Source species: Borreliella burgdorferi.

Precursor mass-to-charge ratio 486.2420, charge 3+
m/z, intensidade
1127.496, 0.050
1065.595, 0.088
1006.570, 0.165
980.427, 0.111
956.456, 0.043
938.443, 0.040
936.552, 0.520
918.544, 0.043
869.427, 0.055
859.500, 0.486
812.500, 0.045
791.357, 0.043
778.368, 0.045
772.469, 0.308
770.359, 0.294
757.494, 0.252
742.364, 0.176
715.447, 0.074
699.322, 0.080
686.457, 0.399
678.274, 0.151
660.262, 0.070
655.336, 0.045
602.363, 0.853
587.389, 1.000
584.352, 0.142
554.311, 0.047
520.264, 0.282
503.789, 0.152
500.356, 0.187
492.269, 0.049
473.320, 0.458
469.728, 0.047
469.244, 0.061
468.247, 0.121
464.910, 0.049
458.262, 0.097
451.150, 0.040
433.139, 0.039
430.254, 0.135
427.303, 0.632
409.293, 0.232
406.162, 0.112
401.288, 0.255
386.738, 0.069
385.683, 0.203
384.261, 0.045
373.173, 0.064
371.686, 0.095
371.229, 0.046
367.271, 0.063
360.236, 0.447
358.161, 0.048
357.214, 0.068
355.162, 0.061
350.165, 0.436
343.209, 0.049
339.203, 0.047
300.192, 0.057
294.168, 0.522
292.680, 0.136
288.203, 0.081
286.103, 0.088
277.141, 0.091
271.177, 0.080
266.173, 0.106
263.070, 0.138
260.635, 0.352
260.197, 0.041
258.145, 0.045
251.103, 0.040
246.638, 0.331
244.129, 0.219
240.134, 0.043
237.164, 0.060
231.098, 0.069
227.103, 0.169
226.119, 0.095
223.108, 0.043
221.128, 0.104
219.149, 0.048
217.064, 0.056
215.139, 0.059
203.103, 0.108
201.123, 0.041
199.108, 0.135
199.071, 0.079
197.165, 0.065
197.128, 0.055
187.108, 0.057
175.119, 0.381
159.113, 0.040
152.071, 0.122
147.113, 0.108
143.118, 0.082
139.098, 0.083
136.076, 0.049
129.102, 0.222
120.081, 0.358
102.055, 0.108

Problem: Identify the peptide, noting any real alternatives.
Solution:
1. M(+15.99)DSTFSGIEIGKR (0.99)

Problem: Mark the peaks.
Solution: imm(E) (102.06), imm(F) (120.08), y1 (175.12), b2-CH4SO (199.07), y4 2+ (237.16), int(SGI-H2O) (240.13), int(SGI) (258.15), b2 (263.07), b3-CH4SO (286.10), y5-H2O 2+ (292.68), y3-NH3 (343.21), y3 (360.24), y7 2+ (386.74), y8 2+ (430.25), b4-H2O (433.14), b4 (451.15), p-CH4SO 3+ (464.91), y4 (473.32), y9 2+ (503.79), y10 2+ (554.31), y5-H2O (584.35), y5 (602.36), y12 2+ (655.34), b7-CH4SO (678.27), y6 (715.45), y7 (772.47), b8-CH4SO (791.36), y8 (859.50), y9 (1006.57)

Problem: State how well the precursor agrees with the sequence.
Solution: +1.0 ppm, based on a calculated m/z of 486.2415.